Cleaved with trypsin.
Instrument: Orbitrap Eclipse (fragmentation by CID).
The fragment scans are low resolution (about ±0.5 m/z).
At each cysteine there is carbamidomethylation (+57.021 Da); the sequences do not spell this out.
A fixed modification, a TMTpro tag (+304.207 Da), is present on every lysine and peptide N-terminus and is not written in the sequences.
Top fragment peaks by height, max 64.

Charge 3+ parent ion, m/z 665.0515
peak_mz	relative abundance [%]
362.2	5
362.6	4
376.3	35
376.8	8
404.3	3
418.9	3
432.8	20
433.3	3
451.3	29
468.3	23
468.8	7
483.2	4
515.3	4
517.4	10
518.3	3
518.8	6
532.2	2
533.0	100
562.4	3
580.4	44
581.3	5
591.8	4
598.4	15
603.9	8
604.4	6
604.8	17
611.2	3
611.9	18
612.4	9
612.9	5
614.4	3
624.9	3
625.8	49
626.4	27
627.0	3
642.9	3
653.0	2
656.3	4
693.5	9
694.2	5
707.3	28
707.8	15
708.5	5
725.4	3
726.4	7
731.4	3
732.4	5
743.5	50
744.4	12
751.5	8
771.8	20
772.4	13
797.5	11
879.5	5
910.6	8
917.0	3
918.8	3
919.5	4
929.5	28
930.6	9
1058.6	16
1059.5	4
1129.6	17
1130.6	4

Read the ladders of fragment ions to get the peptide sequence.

The precursor has m/z 665.0515 and charge 3+, which gives a neutral mass of 1992.133 Da.

In the y series, reading runs from the C-terminus and begins at water plus a proton (19.018):
y1 451.3: +432.3 = K(+304.21)
y2 580.4: +129.1 = E
y3 743.5: +163.1 = Y
y4 929.5: +186.0 = W
y5 1058.6: +129.1 = E
y6 1129.6: +71.0 = A
Final y -> MH+: 863.5 = an open gap

b series from the N-terminal end, starting value H+ (1.007):
b1 404.3: +403.3 = V with the terminal +304.21
b2 517.4: +113.1 = L/I
b3 614.4: +97.0 = P
b4 751.5: +137.1 = H

Given the precursor mass, the b ion at 751.5 and the y ion at 1129.6 break bonds that are 113.0 apart: L/I

The peptide comes out as VLPHIAEWYEK, calculated mass 1992.133 Da. These steps cannot tell L from I.

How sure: 99%
Ions assigned: a1 = 376.3, b1 = 404.3, b5++ = 432.8, y1 = 451.3, b6++ = 468.3, b2 = 517.4, b2 13C = 518.3, b7++ = 533.0, y2-H2O = 562.4, y2 = 580.4, y2 13C = 581.3, b3 = 614.4, b8++ = 625.8, b9++ = 707.3, y3-H2O = 725.4, y3-NH3 = 726.4, y3 = 743.5, y3 13C = 744.4, b4 = 751.5, b10++ = 771.8, y4 = 929.5, y4 13C = 930.6, y5 = 1058.6, y5 13C = 1059.5, y6 = 1129.6, y6 13C = 1130.6